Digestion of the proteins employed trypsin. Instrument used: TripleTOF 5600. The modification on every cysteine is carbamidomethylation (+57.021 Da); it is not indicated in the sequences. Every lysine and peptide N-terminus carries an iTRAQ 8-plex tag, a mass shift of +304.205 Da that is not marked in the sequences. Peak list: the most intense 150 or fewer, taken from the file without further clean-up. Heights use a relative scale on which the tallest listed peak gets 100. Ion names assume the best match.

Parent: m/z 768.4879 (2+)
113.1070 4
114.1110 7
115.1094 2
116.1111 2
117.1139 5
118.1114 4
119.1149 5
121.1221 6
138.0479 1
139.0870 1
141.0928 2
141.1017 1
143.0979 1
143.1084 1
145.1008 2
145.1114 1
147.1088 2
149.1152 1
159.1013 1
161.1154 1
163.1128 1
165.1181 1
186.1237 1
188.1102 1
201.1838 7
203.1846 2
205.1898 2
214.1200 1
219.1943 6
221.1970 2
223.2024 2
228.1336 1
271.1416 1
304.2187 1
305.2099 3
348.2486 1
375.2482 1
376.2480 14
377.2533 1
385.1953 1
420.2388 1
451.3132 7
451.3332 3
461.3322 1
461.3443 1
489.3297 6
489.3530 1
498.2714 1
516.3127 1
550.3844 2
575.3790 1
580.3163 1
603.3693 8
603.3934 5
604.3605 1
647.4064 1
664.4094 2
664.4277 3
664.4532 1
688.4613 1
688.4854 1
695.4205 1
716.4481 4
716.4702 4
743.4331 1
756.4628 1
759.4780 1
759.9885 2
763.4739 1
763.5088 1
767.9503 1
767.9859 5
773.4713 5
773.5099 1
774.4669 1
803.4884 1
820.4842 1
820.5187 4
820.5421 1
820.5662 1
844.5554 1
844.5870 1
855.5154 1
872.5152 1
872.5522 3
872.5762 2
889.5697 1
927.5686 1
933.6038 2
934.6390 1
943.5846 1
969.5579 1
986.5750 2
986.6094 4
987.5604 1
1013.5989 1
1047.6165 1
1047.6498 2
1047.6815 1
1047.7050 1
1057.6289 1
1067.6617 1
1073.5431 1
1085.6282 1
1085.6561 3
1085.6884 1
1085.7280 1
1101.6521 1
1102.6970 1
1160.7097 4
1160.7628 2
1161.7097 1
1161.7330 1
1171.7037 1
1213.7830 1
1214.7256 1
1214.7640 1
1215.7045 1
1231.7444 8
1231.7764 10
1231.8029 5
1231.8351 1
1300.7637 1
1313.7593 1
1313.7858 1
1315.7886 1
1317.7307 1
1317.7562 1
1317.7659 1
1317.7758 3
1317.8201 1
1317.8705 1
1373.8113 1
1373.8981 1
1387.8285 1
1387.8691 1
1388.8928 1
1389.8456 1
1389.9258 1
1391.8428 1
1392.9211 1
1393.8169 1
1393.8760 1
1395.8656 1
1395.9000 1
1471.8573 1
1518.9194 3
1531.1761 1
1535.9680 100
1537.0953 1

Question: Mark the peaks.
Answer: tag reporter (113.1070), tag reporter (114.1110), tag reporter (115.1094), tag reporter (116.1111), tag reporter (117.1139), tag reporter (118.1114), tag reporter (119.1149), tag reporter (121.1221), internal GVN (271.1416), whole tag (305.2099), a1 (348.2486), b1 (376.2480), b1 13C (377.2533), y1 (451.3132), a2 (461.3322), b2 (489.3297), y2 (550.3844), a3 (575.3790), b3 (603.3693), y3-17 (647.4064), y3 (664.4277), a4 (688.4613), b4 (716.4702), b5-17 (756.4628), p-18^2 (759.4780), p-17^2 (759.9885), y4 (763.5088), b5 (773.4713), y5-17 (803.4884), y5 (820.5187), a6 (844.5554), b6-17 (855.5154), b6 (872.5522), y6 (933.6038), b7-17 (969.5579), b7 (986.6094), y7 (1047.6498), b8-18 (1067.6617), b8 (1085.6561), y8 (1160.7097), y8 13C (1161.7097), p (1535.9680)

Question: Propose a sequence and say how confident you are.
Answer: ALNLGVNVK (99%)

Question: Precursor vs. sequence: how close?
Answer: By calculation the m/z is 768.4901, which means an error of -2.9 ppm.

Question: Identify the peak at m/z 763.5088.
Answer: At m/z 763.5088 the ion is y4, which denotes the last 4 residues (VNVK), charge 1+.

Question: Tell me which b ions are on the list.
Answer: b1, b2, b3, b4, b5, b6, b7 and b8.